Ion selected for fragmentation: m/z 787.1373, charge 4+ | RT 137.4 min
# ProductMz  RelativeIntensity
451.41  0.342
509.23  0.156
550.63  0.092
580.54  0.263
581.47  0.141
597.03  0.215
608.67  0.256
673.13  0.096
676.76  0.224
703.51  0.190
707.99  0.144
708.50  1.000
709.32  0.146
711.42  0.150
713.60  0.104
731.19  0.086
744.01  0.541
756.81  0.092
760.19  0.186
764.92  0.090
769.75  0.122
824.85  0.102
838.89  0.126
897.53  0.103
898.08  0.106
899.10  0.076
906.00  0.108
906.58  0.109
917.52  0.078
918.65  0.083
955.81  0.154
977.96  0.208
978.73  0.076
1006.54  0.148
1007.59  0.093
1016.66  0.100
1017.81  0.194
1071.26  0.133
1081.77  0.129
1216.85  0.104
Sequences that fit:
- [TMTpro]-NTGDADQWC[Carbamidomethyl]PLLETLTDAEMEK[TMTpro]: 90%
Mods: a TMTpro tag on the N-terminus, carbamidomethylation on C9 and a TMTpro tag on K22 | Matched intensity: 21% | Bonds covered: 7 of 21 | Order not shown by the fragments: N1-Q7, P10-L12, E13-E19
Fragment annotation:
mz,ion
451.41,y1
580.54,y2
711.42,y3
838.89,b12++
897.53,y13++
977.96,y14++
1006.54,b7
1007.59,b7 iso1

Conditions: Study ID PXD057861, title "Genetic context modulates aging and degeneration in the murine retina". The specimen is from Mus musculus. Sample details: material: retina; mixed conditions: nine mouse strains at 4, 12 and 18 months, both sexes, plus pooled carrier channel. Enzyme: trypsin. The fragmentation method was CID, and the measurements were made on Orbitrap Eclipse. Low-resolution MS/MS; allow 0.5 m/z on fragment masses.